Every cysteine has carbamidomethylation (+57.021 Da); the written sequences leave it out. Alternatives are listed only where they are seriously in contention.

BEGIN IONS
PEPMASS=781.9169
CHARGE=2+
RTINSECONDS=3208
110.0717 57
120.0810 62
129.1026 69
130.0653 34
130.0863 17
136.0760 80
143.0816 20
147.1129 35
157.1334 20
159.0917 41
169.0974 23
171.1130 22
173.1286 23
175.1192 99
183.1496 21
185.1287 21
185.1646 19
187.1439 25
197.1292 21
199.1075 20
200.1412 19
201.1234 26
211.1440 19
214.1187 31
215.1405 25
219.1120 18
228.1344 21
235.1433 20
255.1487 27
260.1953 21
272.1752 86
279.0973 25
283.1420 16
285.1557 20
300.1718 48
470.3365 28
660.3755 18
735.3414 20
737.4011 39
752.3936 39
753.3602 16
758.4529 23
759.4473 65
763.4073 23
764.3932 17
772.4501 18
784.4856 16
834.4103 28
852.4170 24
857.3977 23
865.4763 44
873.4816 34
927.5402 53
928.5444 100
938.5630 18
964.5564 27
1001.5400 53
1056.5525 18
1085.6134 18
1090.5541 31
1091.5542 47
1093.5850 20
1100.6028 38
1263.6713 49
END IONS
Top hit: WLYVQDQVLTAAR
Probability: 0.99
Runners-up: none in contention
Intensity explained: 26%
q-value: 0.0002
Taxon: Frankia alni
Precursor neutral mass: 1561.819 Da
Residues the ladder does not order: W1-L2, Q7-A12
Identified fragments: {"immonium Y": 136.0760, "immonium W": 159.0917, "y1": 175.1192, "a2": 272.1752, "b2": 300.1718, "y7": 758.4529, "y8": 873.4816, "y9": 1001.5400, "y10": 1100.6028, "y11": 1263.6713}

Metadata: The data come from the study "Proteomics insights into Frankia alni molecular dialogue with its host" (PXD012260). Sample origin: Frankia alni ACN14a. Sample details: strain: ACN14a. The enzyme used for digestion was trypsin. Instrument of acquisition: Q Exactive.